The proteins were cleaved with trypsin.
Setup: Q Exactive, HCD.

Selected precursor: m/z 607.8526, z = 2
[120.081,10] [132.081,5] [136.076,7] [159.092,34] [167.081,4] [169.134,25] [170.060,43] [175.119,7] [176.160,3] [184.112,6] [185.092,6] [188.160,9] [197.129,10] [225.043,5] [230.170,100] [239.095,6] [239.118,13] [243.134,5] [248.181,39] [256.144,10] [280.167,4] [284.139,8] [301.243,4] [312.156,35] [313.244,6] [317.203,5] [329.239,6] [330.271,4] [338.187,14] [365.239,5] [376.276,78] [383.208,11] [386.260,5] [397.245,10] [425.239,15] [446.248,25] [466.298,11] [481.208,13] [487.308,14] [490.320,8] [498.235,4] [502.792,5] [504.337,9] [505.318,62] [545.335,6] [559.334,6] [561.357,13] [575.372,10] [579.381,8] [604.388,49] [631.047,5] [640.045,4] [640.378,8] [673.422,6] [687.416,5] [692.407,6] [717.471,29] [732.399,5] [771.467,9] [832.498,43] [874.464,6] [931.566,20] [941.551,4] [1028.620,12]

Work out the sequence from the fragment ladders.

The 2+ precursor at m/z 607.8526 corresponds to a neutral mass of 1213.691 Da.

y fragments, read from the C-terminus, starting with one water and one proton (19.018):
y1 376.276: +357.258 = K(+229.16)
y2 505.318: +129.042 = E
y3 604.388: +99.070 = V
y4 717.471: +113.083 = L/I
y5 832.498: +115.027 = D
y6 931.566: +99.068 = V
y7 1028.620: +97.054 = P
Final y -> MH+: 186.08 = W

Series: b; read from: N-terminus; start: a proton (1.007):
b2 284.139: +283.132 = possibly P + W
b3 383.208: +99.069 = V
b4 498.235: +115.027 = D

WPVDLVEK(tmt), calculated mass 1213.691 Da, is the peptide that was matched. The steps do not tell L from I, so the letters chosen there are not shown by the ladders.

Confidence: confident
Fragment matches: y1 at 376.276 | y2 at 505.318 | y3 at 604.388 | y4 at 717.471 | y5 at 832.498 | y6 at 931.566 | y7 at 1028.620 | b2 at 284.139 | b3 at 383.208 | b4 at 498.235 | y2-H2O at 487.308 | a2 at 256.144 | int(PVD) at 312.156 | int(PVDL) at 425.239 | W immonium at 159.092 | whole tag at 230.170